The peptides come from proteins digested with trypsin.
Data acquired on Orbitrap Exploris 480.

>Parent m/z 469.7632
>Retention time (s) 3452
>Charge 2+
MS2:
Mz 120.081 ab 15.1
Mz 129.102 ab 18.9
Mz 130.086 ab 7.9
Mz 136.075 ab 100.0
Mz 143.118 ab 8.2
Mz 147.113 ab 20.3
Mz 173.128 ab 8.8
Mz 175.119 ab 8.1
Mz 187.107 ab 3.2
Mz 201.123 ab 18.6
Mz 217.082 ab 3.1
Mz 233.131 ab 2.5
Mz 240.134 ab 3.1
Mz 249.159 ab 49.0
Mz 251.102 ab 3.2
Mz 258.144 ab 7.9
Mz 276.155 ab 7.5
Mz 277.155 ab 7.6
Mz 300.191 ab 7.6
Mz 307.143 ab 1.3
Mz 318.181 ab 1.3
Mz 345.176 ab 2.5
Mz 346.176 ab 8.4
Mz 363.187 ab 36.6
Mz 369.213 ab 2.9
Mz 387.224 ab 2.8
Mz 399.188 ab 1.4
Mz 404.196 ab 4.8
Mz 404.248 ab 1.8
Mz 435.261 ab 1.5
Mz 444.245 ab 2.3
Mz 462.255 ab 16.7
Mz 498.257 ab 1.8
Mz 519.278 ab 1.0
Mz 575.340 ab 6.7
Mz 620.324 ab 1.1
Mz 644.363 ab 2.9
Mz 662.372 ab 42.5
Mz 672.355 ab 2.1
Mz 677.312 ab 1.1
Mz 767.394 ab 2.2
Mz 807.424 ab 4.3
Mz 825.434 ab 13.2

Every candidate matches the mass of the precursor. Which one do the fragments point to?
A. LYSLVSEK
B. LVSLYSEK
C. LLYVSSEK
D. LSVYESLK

A (LYSLVSEK).

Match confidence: high
Ion assignments: y1-18 = 129.102 | y1-17 = 130.086 | imm(Y) = 136.075 | y1 = 147.113 | internal SL-28 = 173.128 | internal VS = 187.107 | internal SL = 201.123 | internal SE = 217.082 | a2 = 249.159 | internal YS = 251.102 | y2-18 = 258.144 | y2 = 276.155 | b2 = 277.155 | internal SLV = 300.191 | y3-18 = 345.176 | b3-18 = 346.176 | y3 = 363.187 | internal SLVS = 387.224 | y4-18 = 444.245 | y4 = 462.255 | y5 = 575.340 | y6-18 = 644.363 | y6 = 662.372 | y7-18 = 807.424 | y7 = 825.434